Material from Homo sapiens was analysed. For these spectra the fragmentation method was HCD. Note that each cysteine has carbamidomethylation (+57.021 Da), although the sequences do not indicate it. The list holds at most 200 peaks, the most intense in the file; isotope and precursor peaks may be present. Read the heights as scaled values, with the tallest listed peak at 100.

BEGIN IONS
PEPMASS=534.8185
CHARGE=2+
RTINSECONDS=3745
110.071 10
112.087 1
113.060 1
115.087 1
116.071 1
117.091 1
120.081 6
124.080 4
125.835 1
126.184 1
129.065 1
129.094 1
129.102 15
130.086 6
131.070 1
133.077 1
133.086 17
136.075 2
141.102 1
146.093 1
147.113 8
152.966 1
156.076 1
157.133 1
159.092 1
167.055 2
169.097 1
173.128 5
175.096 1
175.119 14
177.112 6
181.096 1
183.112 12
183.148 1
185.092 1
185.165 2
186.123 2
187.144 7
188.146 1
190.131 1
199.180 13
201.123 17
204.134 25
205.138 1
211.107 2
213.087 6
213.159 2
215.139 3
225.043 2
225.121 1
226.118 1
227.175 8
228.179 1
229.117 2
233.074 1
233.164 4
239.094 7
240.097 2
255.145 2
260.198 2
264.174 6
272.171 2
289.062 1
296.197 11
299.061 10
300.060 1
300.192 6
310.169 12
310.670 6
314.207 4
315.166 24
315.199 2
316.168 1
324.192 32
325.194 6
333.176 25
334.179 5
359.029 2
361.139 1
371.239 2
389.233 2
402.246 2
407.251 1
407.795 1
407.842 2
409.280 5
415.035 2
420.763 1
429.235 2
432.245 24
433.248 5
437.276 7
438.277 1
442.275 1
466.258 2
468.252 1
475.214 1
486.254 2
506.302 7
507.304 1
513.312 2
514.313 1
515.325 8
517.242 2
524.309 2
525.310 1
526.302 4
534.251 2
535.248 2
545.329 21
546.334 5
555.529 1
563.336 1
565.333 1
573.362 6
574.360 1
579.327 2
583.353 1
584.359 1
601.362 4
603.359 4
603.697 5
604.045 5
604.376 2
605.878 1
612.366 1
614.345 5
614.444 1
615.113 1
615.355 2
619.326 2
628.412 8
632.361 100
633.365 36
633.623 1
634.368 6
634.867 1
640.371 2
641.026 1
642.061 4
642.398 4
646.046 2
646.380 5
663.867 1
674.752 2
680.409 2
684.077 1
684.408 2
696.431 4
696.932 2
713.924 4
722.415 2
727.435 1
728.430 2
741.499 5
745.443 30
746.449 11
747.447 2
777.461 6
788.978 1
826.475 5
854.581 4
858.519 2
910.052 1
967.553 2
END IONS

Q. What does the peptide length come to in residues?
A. Peptide length = 10 residues.

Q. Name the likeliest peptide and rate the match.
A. [-17.0265]-QVLLSLVEGK
Confidence: 99%
Alternative assignments: nothing close

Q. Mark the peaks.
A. 129.102 = y(1)-H2O; 130.086 = y(1)-NH3; 147.113 = y(1); 173.128 = LS-CO internal; 183.112 = a(2); 185.165 = VL-CO internal; 186.123 = y(2)-H2O; 199.180 = LL-CO internal; 201.123 = LS internal; 204.134 = y(2); 205.138 = y(2) iso1; 211.107 = b(2); 213.159 = VL internal; 227.175 = LL internal; 228.179 = LL internal iso1; 229.117 = VE internal; 296.197 = a(3); 300.192 = SLV internal; 314.207 = LLS internal; 315.166 = y(3)-H2O; 316.168 = y(3)-H2O iso1; 324.192 = b(3); 325.194 = b(3) iso1; 333.176 = y(3); 334.179 = y(3) iso1; 409.280 = a(4); 420.763 = y(8)-H2O²⁺; 429.235 = SLVE internal; 432.245 = y(4); 433.248 = y(4) iso1; 437.276 = b(4); 438.277 = b(4) iso1; 506.302 = b(5)-H2O; 507.304 = b(5)-H2O iso1; 524.309 = b(5); 525.310 = b(5) iso1; 526.302 = p-NH3²⁺; 545.329 = y(5); 546.334 = y(5) iso1; 614.345 = y(6)-H2O; 632.361 = y(6); 633.365 = y(6) iso1; 634.368 = y(6) iso2; 727.435 = y(7)-H2O; 745.443 = y(7); 746.449 = y(7) iso1; 747.447 = y(7) iso2

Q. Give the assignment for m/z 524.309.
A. Peak m/z 524.309 -> b(5): the first 5 residues (QVLLS), charge 1+.

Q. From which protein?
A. NCK-interacting protein with SH3 domain (NCKIPSD, Q9NZQ3), residues 355 to 364.

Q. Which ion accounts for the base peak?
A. You are looking at y(6) at m/z 632.361, which corresponds to the last 6 residues (SLVEGK), charge 1+.